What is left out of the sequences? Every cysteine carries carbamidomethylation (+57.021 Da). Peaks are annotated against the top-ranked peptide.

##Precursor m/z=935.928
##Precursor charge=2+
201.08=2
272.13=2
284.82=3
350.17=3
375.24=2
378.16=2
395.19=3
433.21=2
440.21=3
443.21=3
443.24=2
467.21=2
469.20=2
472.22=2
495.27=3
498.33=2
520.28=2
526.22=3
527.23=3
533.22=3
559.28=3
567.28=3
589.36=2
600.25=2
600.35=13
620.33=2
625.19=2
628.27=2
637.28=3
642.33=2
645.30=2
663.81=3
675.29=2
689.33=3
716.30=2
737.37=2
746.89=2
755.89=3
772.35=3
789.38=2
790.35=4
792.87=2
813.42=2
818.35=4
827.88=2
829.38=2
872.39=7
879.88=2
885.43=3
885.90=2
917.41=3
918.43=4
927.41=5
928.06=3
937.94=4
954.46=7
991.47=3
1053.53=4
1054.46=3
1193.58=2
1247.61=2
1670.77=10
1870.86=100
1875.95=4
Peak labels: 201.08 [b2]; 272.13 [b3]; 375.24 [y3]; 527.23 [b5-H2O]; 600.35 [y5]; 663.81 [y12++]; 917.41 [b9]; 927.41 [p-NH3++]; 954.46 [y8]; 1053.53 [y9]; 1054.46 [b10]; 1193.58 [y11-H2O]; 1670.77 [y15]; 1870.86 [p]
Leading candidate: AEASWDSAVHGCPQLSR
Estimated confidence: confident, 99%
Next best: none found
Intensity explained: 55% | Cleavages seen: 8 of 16 | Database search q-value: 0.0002 | Protein: Kinesin-like protein KIF13B (KIF13B, Q9NQT8) | Organism: Homo sapiens | Measured neutral mass: 1869.841 Da

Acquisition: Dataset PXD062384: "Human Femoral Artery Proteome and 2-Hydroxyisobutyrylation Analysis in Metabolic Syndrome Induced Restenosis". organism=Homo sapiens. Proteins were subjected to digestion with trypsin. Instrument | timsTOF Pro. Fragment m/z values are singly charged equivalents where a charge could be assigned, and as recorded otherwise.